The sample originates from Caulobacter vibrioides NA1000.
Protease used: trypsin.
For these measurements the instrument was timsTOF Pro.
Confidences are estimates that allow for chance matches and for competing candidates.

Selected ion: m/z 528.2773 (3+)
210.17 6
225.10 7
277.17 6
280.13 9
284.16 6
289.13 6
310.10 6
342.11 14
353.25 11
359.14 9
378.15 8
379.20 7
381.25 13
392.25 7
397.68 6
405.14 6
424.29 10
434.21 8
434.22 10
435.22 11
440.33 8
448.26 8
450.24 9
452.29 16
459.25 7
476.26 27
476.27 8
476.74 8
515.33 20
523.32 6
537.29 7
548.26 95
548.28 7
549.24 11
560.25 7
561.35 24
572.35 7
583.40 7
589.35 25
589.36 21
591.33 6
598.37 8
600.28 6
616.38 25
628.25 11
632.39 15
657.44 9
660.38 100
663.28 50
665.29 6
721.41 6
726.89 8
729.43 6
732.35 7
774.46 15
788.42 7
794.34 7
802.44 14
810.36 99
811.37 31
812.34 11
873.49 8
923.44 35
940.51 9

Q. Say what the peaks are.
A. 660.38 b7, 810.36 y6, 548.26 y4, 663.28 y5, 923.44 y7, 476.26 b5, 589.35 b6, 561.35 a6, 452.29 int(PLGIA), 632.39 a7, 381.25 int(PLGI), 434.22 y3, 448.26 a5, 289.13 y2-NH3

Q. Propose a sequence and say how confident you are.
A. HAPLGIAIFDNQMR
Est. probability: 99%
Other contenders: none found

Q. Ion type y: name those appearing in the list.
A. y3, y4, y5, y6 and y7.

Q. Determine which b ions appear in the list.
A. b5, b6 and b7.

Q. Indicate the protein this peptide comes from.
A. histidine kinase (CCNA_03272, A0A0H3CB79), residues 25 to 38.